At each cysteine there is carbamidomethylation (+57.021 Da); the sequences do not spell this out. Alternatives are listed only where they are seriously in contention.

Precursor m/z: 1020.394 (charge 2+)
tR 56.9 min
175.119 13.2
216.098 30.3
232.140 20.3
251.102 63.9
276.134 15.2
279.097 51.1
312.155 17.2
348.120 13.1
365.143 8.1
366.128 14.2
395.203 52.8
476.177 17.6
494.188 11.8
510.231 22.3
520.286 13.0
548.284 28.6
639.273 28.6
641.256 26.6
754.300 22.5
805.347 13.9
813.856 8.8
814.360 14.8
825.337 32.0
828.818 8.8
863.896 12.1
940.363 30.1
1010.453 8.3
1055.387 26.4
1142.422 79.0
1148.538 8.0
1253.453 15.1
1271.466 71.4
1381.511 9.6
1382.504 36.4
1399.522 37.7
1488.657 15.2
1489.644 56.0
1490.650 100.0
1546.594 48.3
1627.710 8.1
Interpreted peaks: 175.12 is y1 +R | 232.14 is y2 +G | 395.20 is y3 +Y | 510.23 is y4 +D | 639.27 is y5 +E | 754.30 is y6 +D | 825.34 is y7 +A | 940.36 is y8 +D | 1055.39 is y9 +D | 1142.42 is y10 +S | 1271.47 is y11 +E | 1399.52 is y12 +Q | 1546.59 is y13 +F | 279.10 is b2 +DY | 366.13 is b3 +S | 494.19 is b4 +Q | 641.26 is b5 +F | 1253.45 is y11-H2O | 1381.51 is y12-H2O | 1382.50 is y12-NH3 | 828.82 is y14-H2O 2+ | 348.12 is b3-H2O | 476.18 is b4-H2O | 251.10 is a2 | 216.10 is int SQ | 276.13 is int QF
Suggested sequence: DYSQFQESDDADEDYGR, confident
Modified residues: none | Formula: C84H114N22O38 | Monoisotopic mass: 2038.7664 Da | Share of listed intensity explained: 72% | Backbone bonds with an ion: 15 of 16 | Protein's organism: Homo sapiens | Measured neutral mass: 2038.773 Da | Order not fixed by the main ion series: D1-Y2

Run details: The biological material was derived from Homo sapiens. Recorded for this sample: material: peripheral blood mononuclear cell nuclear extract; treatment: none (nuclear proteome); extract: nuclear extract, FASP digest; method: label-free, SAX fractionation; fraction: SAX pH 3. Precursors were fragmented using HCD.